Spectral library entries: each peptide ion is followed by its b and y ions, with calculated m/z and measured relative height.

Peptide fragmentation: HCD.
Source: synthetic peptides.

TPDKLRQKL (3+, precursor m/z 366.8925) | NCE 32
132.102; 21% "y1",
199.108; 7% "b2",
260.197; 12% "y2",
314.135; 3% "b3",
329.224; 5% "y5^2",
388.255; 3% "y3",
393.271; 64% "y6^2",
420.240; 4% "b7^2",
450.785; 100% "y7^2",
484.288; 12% "b8^2",
499.311; 84% "y8^2",
544.357; 59% "y4",
657.441; 87% "y5",
785.536; 55% "y6",
900.562; 79% "y7"

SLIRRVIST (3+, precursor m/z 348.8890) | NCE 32
120.066; 34% "y1",
201.123; 12% "b2",
207.098; 7% "y2",
313.708; 100% "b5^2",
314.207; 26% "b3",
363.243; 34% "b6^2",
419.785; 14% "b7^2",
422.772; 30% "y7^2",
463.301; 6% "b8^2",
479.314; 12% "y8^2"

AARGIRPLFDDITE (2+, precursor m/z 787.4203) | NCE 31
143.081; 2% "b2",
148.060; 5% "y1",
249.108; 14% "y2",
299.183; 4% "b3",
491.801; 3% "b9^2",
549.314; 69% "b10^2",
606.828; 100% "b11^2",
625.389; 7% "b6",
663.370; 8% "b12^2",
713.894; 11% "b13^2",
716.383; 1% "y12^2",
949.451; 4% "y8",
1275.658; 3% "y11"

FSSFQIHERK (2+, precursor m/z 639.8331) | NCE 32
147.113; 54% "y1",
235.108; 38% "b2",
303.214; 35% "y2",
405.733; 15% "y6^2",
432.257; 34% "y3",
479.267; 35% "y7^2",
522.783; 55% "y8^2",
566.299; 78% "y9^2",
569.315; 100% "y4",
597.267; 14% "b5",
682.399; 68% "y5",
810.458; 66% "y6",
957.526; 32% "y7",
1044.558; 42% "y8",
1131.591; 24% "y9"

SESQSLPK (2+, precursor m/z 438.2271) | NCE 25
147.113; 6% "y1",
217.082; 47% "b2",
244.166; 37% "y2",
304.114; 3% "b3",
330.190; 2% "y6^2",
357.250; 4% "y3",
444.282; 9% "y4",
519.205; 1% "b5",
572.340; 7% "y5",
659.372; 100% "y6",
788.415; 4% "y7"